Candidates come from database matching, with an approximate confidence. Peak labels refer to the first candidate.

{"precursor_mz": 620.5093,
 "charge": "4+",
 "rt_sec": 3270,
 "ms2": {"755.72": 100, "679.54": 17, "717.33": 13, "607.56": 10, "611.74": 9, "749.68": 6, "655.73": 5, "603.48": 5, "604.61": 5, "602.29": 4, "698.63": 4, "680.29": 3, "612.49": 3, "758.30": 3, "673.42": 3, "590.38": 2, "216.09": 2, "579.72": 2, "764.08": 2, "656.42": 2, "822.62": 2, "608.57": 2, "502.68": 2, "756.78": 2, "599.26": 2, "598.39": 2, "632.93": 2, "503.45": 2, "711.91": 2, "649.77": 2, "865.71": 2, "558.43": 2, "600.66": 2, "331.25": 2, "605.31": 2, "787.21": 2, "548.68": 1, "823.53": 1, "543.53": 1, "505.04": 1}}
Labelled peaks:
m/z 216.09: b2
m/z 502.68: y9(2+)
m/z 655.73: y17(3+)
m/z 679.54: y18(3+)
m/z 717.33: a7 or y19(3+)
m/z 755.72: y20(3+)
m/z 764.08: y13(2+)
Sequences that fit: {"SQDLATEHAMMMEFGDSDHNGR": 0.99}
Formula: C99H151N31O38S3; Calculated monoisotopic mass: 2477.9998 Da; Explained intensity: 60%; Backbone bonds with an ion: 5 of 21; Residues whose order the peaks leave open: S1-Q2, D3-L4, T6-A9, M10-E13, F14-R22

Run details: The sample originates from Magallana gigas. Sample details: material: gill mitochondria. Digest: trypsin. Ions fragmented via CID. Expect fragment mass errors of up to 0.5 m/z.